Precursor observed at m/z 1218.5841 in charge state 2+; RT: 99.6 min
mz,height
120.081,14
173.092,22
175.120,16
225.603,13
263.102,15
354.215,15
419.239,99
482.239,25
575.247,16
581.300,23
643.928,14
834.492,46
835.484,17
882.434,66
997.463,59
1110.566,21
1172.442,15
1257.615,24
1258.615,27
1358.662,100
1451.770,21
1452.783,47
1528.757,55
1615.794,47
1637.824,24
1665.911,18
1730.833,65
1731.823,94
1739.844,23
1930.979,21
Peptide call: TAFDASIDSGITFIDTAEVYGSR
Estimated probability: 99%
Modifications: none; Molecular formula: C107H162N26O39; Matched intensity: 63%; Backbone bonds with an ion: 11 of 22; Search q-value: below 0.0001; Species: Solanum lycopersicum; Measured neutral mass: 2435.154 Da; Residues whose order the peaks leave open: T1-A2, F3-I7, G10-I11, F13-I14, T16-E18, Y20-S22
Labelled peaks: 1358.662 is y12 | 1731.823 is y16 M+1 | 882.434 is y8 | 1730.833 is y16 | 997.463 is y9 | 1528.757 is y14 | 1615.794 is y15 | 1258.615 is y11 M+1 | 482.239 is y4 | 1257.615 is y11 | 581.300 is y5 | 173.092 is b2 | 575.247 is b6-H2O | 175.120 is y1 | 263.102 is int. FD | 120.081 is imm(F)

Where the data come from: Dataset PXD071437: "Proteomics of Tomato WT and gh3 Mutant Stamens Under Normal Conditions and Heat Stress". Biological source: Solanum lycopersicum. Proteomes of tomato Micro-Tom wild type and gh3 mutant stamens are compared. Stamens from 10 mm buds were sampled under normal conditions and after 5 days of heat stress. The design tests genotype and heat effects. Sample conditions: strain: Micro-Tom; material: stamens from 10 mm floral buds. Digestion of the proteins employed trypsin. Source instrument: Q Exactive.